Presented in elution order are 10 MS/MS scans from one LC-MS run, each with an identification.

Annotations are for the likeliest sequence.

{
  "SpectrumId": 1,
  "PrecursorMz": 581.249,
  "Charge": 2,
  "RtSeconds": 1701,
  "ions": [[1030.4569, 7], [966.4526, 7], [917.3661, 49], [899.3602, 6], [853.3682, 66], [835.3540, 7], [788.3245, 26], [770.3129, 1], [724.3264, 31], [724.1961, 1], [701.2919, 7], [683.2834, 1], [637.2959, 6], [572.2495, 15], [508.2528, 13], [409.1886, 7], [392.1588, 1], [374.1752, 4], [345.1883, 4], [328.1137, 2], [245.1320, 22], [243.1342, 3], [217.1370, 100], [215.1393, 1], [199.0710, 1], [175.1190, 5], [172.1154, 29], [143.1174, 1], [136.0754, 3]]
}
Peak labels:
m/z 175.1190: y1+ +R
m/z 409.1886: y3+ +SM[Oxidation]
m/z 572.2495: y4+ +Y
m/z 701.2919: y5+ +E
m/z 788.3245: y6+ +S
m/z 917.3661: y7+ +E
m/z 1030.4569: y8+ +I
m/z 245.1320: b2+ +MI
m/z 374.1752: b3+ +E
m/z 345.1883: y3-CH4SO+
m/z 392.1588: y3-NH3+
m/z 508.2528: y4-CH4SO+
m/z 637.2959: y5-CH4SO+
m/z 683.2834: y5-H2O+
m/z 724.3264: y6-CH4SO+
m/z 770.3129: y6-H2O+
m/z 853.3682: y7-CH4SO+
m/z 899.3602: y7-H2O+
m/z 966.4526: y8-CH4SO+
m/z 217.1370: a2+
m/z 215.1393: int(IE-CO)
m/z 243.1342: int(IE)
m/z 136.0754: imm(Y)
Candidate: MIESEYSM[Oxidation]R 0.99

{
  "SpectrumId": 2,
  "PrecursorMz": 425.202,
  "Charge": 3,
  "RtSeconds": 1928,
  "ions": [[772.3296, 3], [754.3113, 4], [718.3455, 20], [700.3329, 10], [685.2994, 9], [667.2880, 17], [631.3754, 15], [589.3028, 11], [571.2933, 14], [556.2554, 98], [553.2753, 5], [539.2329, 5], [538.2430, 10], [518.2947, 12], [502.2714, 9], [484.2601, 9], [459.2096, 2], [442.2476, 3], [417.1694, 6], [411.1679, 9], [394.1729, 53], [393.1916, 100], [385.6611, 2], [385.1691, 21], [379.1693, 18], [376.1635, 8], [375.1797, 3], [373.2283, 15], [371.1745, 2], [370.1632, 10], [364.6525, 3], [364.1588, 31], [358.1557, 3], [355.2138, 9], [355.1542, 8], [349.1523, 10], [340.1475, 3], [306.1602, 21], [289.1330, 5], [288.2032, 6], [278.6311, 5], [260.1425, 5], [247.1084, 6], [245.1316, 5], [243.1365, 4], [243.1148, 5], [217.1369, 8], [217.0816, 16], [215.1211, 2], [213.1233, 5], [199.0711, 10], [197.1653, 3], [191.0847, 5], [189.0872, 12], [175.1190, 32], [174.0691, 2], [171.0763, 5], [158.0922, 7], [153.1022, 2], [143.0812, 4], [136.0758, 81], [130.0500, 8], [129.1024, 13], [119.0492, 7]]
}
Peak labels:
m/z 175.1190: y1+ +R
m/z 306.1602: y2+ +M
m/z 393.1916: y3+ +S
m/z 556.2554: y4+ +Y
m/z 278.6311: y4++
m/z 685.2994: y5+ +E
m/z 772.3296: y6+ +S
m/z 260.1425: b2+ +KM
m/z 373.2283: b3+ +I
m/z 502.2714: b4+ +E
m/z 589.3028: b5+ +S
m/z 718.3455: b6+ +E
m/z 158.0922: y1-NH3+
m/z 289.1330: y2-NH3+
m/z 375.1797: y3-H2O+
m/z 376.1635: y3-NH3+
m/z 538.2430: y4-H2O+
m/z 539.2329: y4-NH3+
m/z 667.2880: y5-H2O+
m/z 243.1148: b2-NH3+
m/z 355.2138: b3-H2O+
m/z 484.2601: b4-H2O+
m/z 571.2933: b5-H2O+
m/z 700.3329: b6-H2O+
m/z 189.0872: int(ES-CO)
m/z 199.0711: int(ES-H2O)
m/z 217.0816: int(ES)
m/z 217.1369: int(MI-CO)
m/z 243.1365: int(IE)
m/z 245.1316: int(MI)
m/z 459.2096: int(IESE)
m/z 136.0758: imm(Y)
Candidate: KMIESEYSMR 0.99

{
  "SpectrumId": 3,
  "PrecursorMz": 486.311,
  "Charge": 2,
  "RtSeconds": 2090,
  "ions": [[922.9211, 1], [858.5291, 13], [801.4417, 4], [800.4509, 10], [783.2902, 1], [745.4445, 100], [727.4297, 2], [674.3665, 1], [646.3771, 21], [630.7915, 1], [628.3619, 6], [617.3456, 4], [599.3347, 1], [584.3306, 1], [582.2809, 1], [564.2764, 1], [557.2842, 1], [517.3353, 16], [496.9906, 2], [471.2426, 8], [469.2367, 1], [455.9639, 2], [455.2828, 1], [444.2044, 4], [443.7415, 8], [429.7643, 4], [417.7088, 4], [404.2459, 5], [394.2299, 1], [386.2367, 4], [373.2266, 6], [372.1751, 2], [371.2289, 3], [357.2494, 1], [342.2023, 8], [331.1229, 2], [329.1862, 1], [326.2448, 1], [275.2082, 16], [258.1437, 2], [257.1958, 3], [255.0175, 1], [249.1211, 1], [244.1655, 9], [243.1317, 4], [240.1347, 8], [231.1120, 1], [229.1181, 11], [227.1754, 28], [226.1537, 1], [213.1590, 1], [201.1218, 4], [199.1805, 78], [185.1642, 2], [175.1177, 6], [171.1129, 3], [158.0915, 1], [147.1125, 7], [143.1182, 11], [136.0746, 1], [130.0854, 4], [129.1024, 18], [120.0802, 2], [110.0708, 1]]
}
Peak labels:
m/z 147.1125: y1+ +K
m/z 275.2082: y2+ +K
m/z 404.2459: y3+ +E
m/z 517.3353: y4+ +L
m/z 646.3771: y5+ +E
m/z 745.4445: y6+ +V
m/z 373.2266: y6++
m/z 858.5291: y7+ +I
m/z 429.7643: y7++
m/z 227.1754: b2+ +LI
m/z 326.2448: b3+ +V
m/z 455.2828: b4+ +E
m/z 129.1024: y1-H2O+
m/z 130.0854: y1-NH3+
m/z 257.1958: y2-H2O+
m/z 386.2367: y3-H2O+
m/z 628.3619: y5-H2O+
m/z 727.4297: y6-H2O+
m/z 199.1805: a2+
m/z 185.1642: int(IV-CO)
m/z 201.1218: int(VE-CO)
m/z 213.1590: int(IV)
m/z 229.1181: int(VE)
m/z 240.1347: int(EK-H2O)
m/z 243.1317: int(EL)
m/z 258.1437: int(EK)
m/z 342.2023: int(IVE)
m/z 371.2289: int(LEK)
m/z 372.1751: int(ELE)
m/z 471.2426: int(VELE)
Candidate: LIVELEKK 0.99

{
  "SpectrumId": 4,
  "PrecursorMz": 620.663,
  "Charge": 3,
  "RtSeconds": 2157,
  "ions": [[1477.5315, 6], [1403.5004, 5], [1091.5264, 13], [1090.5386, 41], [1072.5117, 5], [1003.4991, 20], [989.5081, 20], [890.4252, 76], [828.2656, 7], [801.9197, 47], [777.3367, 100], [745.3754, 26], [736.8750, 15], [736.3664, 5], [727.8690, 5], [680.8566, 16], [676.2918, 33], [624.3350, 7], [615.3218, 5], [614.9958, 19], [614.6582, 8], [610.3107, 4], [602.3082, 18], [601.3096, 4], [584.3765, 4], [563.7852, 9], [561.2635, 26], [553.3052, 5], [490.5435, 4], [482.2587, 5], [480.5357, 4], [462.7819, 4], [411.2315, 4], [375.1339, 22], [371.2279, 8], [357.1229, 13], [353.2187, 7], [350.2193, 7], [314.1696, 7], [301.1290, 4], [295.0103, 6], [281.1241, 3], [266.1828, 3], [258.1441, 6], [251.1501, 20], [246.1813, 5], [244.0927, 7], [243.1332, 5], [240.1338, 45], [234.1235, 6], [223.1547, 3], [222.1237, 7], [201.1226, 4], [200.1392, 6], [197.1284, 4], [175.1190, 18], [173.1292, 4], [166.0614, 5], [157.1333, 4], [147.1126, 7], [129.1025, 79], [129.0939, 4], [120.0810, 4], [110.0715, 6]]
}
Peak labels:
m/z 175.1190: y1+ +R
m/z 561.2635: y4+ +EQE
m/z 676.2918: y5+ +D
m/z 777.3367: y6+ +T
m/z 890.4252: y7+ +L
m/z 1003.4991: y8+ +I
m/z 1090.5386: y9+ +S
m/z 680.8566: y12++ +AAK
m/z 745.3754: y13++ +E
m/z 801.9197: y14++ +L
m/z 258.1441: b2+ +EK
m/z 371.2279: b3+ +L
m/z 1072.5117: y9-H2O+
m/z 601.3096: y10-NH3++
m/z 736.3664: y13-H2O++
m/z 736.8750: y13-NH3++
m/z 240.1338: b2-H2O+
m/z 353.2187: b3-H2O+
m/z 482.2587: b4-H2O+
m/z 553.3052: b5-H2O+
m/z 624.3350: b6-H2O+
m/z 614.6582: precursor-H2O+++
m/z 173.1292: int(SI-CO)
m/z 200.1392: int(AK)
m/z 201.1226: int(SI)
m/z 243.1332: int(LE)
m/z 314.1696: int(LEA)
Candidate: EKLEAAKSILTDEQER 0.99

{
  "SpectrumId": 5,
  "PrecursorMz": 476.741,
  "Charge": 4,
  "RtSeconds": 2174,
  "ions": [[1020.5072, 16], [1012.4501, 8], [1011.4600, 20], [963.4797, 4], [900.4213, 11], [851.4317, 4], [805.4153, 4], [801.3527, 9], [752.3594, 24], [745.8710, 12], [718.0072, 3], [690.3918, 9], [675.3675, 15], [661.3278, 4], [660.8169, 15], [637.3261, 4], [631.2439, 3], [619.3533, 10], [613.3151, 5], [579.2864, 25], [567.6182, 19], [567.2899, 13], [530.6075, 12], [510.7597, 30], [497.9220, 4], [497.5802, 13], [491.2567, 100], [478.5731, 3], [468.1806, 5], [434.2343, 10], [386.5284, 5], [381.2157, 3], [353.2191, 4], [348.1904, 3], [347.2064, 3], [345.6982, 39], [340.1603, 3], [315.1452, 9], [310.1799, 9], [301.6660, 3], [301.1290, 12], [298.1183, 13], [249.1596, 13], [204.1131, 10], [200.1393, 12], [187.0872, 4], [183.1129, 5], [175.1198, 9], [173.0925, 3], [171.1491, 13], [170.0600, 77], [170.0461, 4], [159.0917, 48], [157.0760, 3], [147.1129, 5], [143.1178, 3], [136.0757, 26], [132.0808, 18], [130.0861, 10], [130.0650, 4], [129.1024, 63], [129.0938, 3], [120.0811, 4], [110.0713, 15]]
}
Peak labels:
m/z 175.1198: y1+ +R
m/z 347.2064: y3+ +TA
m/z 434.2343: y4+ +S
m/z 491.2567: y5+ +G
m/z 619.3533: y6+ +K
m/z 310.1799: y6++
m/z 690.3918: y7+ +A
m/z 345.6982: y7++
m/z 805.4153: y8+ +D
m/z 963.4797: y10+ +SA
m/z 1020.5072: y11+ +G
m/z 510.7597: y11++
m/z 579.2864: y12++ +H
m/z 386.5284: y12+++
m/z 660.8169: y13++ +Y
m/z 478.5731: y14+++ +I
m/z 745.8710: y15++ +G
m/z 497.5802: y15+++
m/z 530.6075: y16+++ +V
m/z 315.1452: b2+ +WQ
m/z 301.6660: y6-NH3++
m/z 298.1183: b2-NH3+
m/z 567.2899: b5-NH3+
m/z 1011.4600: b9-NH3+
m/z 173.0925: int(TA)
m/z 200.1393: int(AK)
m/z 301.1290: int(YH)
m/z 110.0713: imm(H)
m/z 136.0757: imm(Y)
m/z 159.0917: imm(W)
Candidate: WQVGIYHGSADAKGSTAR 0.99

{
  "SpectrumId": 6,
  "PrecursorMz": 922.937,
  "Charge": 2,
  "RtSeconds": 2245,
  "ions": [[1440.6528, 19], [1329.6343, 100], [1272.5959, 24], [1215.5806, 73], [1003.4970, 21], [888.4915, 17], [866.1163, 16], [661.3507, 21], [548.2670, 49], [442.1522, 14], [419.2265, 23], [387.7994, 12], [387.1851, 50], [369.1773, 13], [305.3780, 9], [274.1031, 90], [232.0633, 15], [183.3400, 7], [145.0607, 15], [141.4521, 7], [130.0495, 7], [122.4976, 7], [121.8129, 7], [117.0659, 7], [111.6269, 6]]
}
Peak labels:
m/z 419.2265: y5+
m/z 548.2670: y6+ +E
m/z 661.3507: y7+ +I
m/z 888.4915: y9+ +NL
m/z 1003.4970: y10+ +D
m/z 1215.5806: y12+ +PD
m/z 1272.5959: y13+ +G
m/z 1329.6343: y14+ +G
m/z 145.0607: b2+ +SG
m/z 274.1031: b3+ +E
m/z 387.1851: b4+ +L
m/z 1440.6528: y15-NH3+
m/z 369.1773: b4-H2O+
m/z 117.0659: a2+
Candidate: SGELQGGPDDNLIEGGGTK with an M+1 precursor 0.90

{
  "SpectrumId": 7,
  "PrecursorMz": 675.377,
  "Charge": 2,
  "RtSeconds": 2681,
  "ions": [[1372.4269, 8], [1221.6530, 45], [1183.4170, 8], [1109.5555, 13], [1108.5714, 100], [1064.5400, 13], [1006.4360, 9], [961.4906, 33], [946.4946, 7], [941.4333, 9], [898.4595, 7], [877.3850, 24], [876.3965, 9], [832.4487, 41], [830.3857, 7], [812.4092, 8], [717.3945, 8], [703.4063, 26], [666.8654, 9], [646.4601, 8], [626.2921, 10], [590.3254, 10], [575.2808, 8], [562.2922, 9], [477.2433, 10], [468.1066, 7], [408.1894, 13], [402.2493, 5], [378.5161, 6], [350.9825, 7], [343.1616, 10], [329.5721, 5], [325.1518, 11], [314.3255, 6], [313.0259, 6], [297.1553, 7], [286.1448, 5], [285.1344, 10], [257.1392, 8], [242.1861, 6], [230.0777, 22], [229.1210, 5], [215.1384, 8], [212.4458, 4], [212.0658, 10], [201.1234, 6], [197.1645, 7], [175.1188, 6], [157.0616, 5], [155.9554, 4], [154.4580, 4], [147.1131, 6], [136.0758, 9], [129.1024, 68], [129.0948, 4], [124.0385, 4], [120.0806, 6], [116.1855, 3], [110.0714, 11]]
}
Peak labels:
m/z 175.1188: y1+ +R
m/z 477.2433: y4+ +NTS
m/z 590.3254: y5+ +L
m/z 703.4063: y6+ +I
m/z 832.4487: y7+ +E
m/z 961.4906: y8+ +Q[Deamidated]
m/z 1108.5714: y9+ +F
m/z 1221.6530: y10+ +L
m/z 242.1861: b2+ +KL
m/z 666.8654: precursor-NH3++
m/z 120.0806: imm(F)
Candidate: KLFQ[Deamidated]EILNTSR 0.99

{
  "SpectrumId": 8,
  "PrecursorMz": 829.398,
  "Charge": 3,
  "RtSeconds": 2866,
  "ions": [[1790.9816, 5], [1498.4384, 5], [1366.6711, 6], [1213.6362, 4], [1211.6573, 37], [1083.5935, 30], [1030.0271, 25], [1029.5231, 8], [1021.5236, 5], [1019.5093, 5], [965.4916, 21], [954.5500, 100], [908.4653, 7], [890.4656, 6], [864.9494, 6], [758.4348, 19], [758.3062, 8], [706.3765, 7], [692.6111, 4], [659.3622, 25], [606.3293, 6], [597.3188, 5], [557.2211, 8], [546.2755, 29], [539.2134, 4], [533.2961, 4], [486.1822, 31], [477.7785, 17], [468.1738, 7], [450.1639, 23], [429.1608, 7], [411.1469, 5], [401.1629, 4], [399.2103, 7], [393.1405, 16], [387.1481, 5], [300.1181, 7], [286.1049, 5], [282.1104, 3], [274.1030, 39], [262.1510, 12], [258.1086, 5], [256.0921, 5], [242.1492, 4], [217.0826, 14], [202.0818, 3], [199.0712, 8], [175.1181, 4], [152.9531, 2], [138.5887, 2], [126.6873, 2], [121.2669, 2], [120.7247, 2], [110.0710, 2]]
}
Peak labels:
m/z 175.1181: y1+ +R
m/z 262.1510: y2+ +S
m/z 399.2103: y3+ +H
m/z 546.2755: y4+ +F
m/z 659.3622: y5+ +L
m/z 758.4348: y6+ +V
m/z 954.5500: y8+ +PV
m/z 477.7785: y8++
m/z 1083.5935: y9+ +E
m/z 1211.6573: y10+ +Q
m/z 606.3293: y10++
m/z 864.9494: y15++
m/z 908.4653: y16++ +S
m/z 965.4916: y17++ +N
m/z 1029.5231: y19++ +GA
m/z 300.1181: b3+ +[Gln->pyro-Glu]-QTS
m/z 429.1608: b4+ +E
m/z 486.1822: b5+ +G
m/z 557.2211: b6+ +A
m/z 533.2961: y9-H2O++
m/z 597.3188: y10-H2O++
m/z 282.1104: b3-H2O+
m/z 411.1469: b4-H2O+
m/z 468.1738: b5-H2O+
m/z 539.2134: b6-H2O+
m/z 199.0712: int(SE-H2O)
m/z 202.0818: int(NS)
m/z 217.0826: int(SE)
m/z 242.1492: int(IQ)
m/z 256.0921: int(SEG-H2O)
m/z 258.1086: int(QE)
m/z 274.1030: int(SEG)
m/z 110.0710: imm(H)
Candidate: [Gln->pyro-Glu]-QTSEGANSTTDSIQEPVVLFHSR 0.99

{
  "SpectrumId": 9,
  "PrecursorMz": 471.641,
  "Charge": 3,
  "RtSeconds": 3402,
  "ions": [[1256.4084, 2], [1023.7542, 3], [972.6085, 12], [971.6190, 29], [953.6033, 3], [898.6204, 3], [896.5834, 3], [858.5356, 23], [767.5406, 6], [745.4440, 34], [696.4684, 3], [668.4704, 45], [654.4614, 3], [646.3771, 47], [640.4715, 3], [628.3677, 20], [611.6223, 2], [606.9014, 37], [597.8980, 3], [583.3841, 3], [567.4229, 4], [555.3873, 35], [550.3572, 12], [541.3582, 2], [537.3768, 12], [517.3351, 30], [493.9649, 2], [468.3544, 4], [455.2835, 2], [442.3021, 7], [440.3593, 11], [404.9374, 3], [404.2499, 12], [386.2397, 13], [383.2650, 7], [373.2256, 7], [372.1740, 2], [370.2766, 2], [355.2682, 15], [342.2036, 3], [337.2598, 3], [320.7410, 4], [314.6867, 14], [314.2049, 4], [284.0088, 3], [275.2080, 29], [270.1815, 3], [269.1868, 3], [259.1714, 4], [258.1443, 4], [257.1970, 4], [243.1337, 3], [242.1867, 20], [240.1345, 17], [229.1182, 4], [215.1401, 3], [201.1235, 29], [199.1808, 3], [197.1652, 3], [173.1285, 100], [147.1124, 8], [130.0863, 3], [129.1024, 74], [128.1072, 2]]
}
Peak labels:
m/z 147.1124: y1+ +K
m/z 275.2080: y2+ +K
m/z 404.2499: y3+ +E
m/z 517.3351: y4+ +L
m/z 259.1714: y4++
m/z 646.3771: y5+ +E
m/z 745.4440: y6+ +V
m/z 373.2256: y6++
m/z 858.5356: y7+ +I
m/z 971.6190: y8+ +L
m/z 550.3572: y9++ +K
m/z 606.9014: y10++ +L
m/z 404.9374: y10+++
m/z 201.1235: b2+ +SL
m/z 314.2049: b3+ +L
m/z 442.3021: b4+ +K
m/z 555.3873: b5+ +L
m/z 668.4704: b6+ +I
m/z 767.5406: b7+ +V
m/z 896.5834: b8+ +E
m/z 129.1024: y1-H2O+
m/z 130.0863: y1-NH3+
m/z 257.1970: y2-H2O+
m/z 386.2397: y3-H2O+
m/z 628.3677: y5-H2O+
m/z 314.6867: y5-H2O++
m/z 953.6033: y8-H2O+
m/z 541.3582: y9-H2O++
m/z 597.8980: y10-H2O++
m/z 537.3768: b5-H2O+
m/z 173.1285: a2+
m/z 640.4715: a6+
m/z 215.1401: int(EL-CO)
m/z 229.1182: int(VE)
m/z 240.1345: int(EK-H2O)
m/z 242.1867: int(LK)
m/z 243.1337: int(EL)
m/z 258.1443: int(EK)
m/z 342.2036: int(IVE)
m/z 355.2682: int(LLK)
m/z 372.1740: int(ELE)
m/z 455.2835: int(LIVE)
m/z 468.3544: int(LLKL)
Candidate: SLLKLIVELEKK 0.99

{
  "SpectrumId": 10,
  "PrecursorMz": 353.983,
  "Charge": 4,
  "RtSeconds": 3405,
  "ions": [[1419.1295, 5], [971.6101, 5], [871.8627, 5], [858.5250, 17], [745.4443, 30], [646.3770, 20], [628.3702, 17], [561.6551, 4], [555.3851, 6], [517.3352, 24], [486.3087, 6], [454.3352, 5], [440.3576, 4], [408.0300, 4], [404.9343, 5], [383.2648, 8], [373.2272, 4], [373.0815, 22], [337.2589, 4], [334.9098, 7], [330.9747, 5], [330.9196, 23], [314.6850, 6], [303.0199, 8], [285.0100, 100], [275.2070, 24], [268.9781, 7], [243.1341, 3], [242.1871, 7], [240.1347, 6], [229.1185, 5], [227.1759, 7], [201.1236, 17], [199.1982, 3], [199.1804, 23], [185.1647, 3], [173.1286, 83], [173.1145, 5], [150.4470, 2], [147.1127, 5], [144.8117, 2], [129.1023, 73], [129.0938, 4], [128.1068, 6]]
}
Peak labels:
m/z 147.1127: y1+ +K
m/z 275.2070: y2+ +K
m/z 517.3352: y4+ +LE
m/z 173.1145: y4+++
m/z 646.3770: y5+ +E
m/z 745.4443: y6+ +V
m/z 373.2272: y6++
m/z 858.5250: y7+ +I
m/z 971.6101: y8+ +L
m/z 486.3087: y8++
m/z 404.9343: y10+++ +LK
m/z 201.1236: b2+ +SL
m/z 555.3851: b5+ +LKL
m/z 129.1023: y1-H2O+
m/z 628.3702: y5-H2O+
m/z 314.6850: y5-H2O++
m/z 173.1286: a2+
m/z 199.1804: int(LL-CO)
m/z 227.1759: int(LL)
m/z 229.1185: int(VE)
m/z 242.1871: int(LK)
m/z 243.1341: int(EL)
m/z 454.3352: int(KLIV)
Candidate: SLLKLIVELEKK 0.99

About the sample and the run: The sample was prepared from Homo sapiens. Enzymatic digestion was performed using trypsin. Peptide fragmentation: HCD.